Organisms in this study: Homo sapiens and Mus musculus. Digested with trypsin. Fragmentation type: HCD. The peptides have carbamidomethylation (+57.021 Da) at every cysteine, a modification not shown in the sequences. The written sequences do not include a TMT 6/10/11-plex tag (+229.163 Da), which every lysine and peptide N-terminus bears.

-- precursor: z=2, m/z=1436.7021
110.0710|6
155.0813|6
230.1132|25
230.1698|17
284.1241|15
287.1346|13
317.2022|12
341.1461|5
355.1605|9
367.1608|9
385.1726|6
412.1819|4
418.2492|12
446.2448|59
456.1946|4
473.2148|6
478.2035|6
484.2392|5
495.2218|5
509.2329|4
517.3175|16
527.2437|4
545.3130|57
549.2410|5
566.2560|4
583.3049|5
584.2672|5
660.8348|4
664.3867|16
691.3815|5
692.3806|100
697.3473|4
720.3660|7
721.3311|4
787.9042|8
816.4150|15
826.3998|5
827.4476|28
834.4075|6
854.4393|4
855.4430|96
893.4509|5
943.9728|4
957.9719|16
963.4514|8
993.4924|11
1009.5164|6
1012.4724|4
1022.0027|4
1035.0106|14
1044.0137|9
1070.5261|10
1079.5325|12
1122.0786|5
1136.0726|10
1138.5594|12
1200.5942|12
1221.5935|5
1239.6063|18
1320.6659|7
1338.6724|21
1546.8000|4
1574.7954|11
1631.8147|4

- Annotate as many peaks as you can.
  230.1132  y2 +PN
287.1346  y3 +G
473.2148  y4 +W
317.2022  b1 +S
446.2448  b2 +E
545.3130  b3 +V
692.3806  b4 +F
855.4430  b5 +Y
1009.5164  b7 +PG
1138.5594  b8 +E
1239.6063  b9 +T
1338.6724  b10 +V
1574.7954  b12 +VH
787.9042  b12 2+
1631.8147  b13 +G
816.4150  b13 2+
893.4509  b15 2+ +PG
957.9719  b16 2+ +E
993.4924  b17 2+ +A
1044.0137  b18 2+ +T
1079.5325  b19 2+ +A
1136.0726  b20 2+ +L
1200.5942  b21 2+ +E
1221.5935  b9-H2O
1320.6659  b10-H2O
1035.0106  b18-H2O 2+
1070.5261  b19-H2O 2+
418.2492  a2
517.3175  a3
664.3867  a4
827.4476  a5
1546.8000  a12
155.0813  int(PG)
284.1241  int(PGE)
341.1461  int(GPGE)
355.1605  int(PGEA)
385.1726  int(PGET)
484.2392  int(PGETV)
527.2437  int(PGEATA)
583.3049  int(PGETVV)
110.0710  immonium H
230.1698  cleaved tag

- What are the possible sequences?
  SEVFYPGETVVHGPGEATALEWGPN
Estimated confidence: confident
Other candidates: none